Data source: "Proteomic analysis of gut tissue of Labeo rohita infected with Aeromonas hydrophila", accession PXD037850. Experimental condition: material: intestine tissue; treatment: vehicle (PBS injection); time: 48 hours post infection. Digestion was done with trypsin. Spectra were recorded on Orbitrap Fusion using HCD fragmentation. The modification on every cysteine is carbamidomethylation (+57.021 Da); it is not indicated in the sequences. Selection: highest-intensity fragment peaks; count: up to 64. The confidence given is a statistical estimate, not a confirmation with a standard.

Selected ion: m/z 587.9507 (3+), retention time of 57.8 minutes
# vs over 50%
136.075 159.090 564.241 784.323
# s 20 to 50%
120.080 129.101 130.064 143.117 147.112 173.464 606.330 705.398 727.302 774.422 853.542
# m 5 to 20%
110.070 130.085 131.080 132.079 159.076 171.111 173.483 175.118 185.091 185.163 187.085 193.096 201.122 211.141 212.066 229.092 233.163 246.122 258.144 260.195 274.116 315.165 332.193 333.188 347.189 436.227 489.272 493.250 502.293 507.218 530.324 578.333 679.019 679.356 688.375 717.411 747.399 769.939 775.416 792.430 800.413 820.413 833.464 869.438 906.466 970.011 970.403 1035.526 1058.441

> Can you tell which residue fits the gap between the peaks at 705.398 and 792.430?
A difference of 87.032 is observed; it matches serine (S), residue mass 87.032.

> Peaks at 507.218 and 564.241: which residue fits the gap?
The gap equals 57.023 and corresponds to glycine (G), which has a residue mass of 57.021.

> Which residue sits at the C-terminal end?
K (lysine).

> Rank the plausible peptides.
GQLHGIVSWGYGCAEK (99%)

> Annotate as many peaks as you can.
147.11 y1; 347.19 y3; 507.22 y4; 564.24 y5; 727.30 y6; 784.32 y7; 970.40 y8; 436.23 b4; 493.25 b5; 606.33 b6; 705.40 b7; 792.43 b8; 1035.53 b10; 129.10 y1-H2O; 130.09 y1-NH3; 258.14 y2-H2O; 688.38 b7-NH3; 774.42 b8-H2O; 578.33 a6; 143.12 internal-GI-CO; 171.11 internal-GI; 246.12 internal-SW-CO; 274.12 internal-SW; 110.07 imm H; 136.08 imm Y; 159.09 imm W

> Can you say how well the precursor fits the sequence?
The m/z calculates to 587.9508, so the error is -0.1 ppm.

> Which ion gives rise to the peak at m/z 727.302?
Peak at m/z 727.302, assigned y6: the last 6 residues (YGCAEK), charge 1+.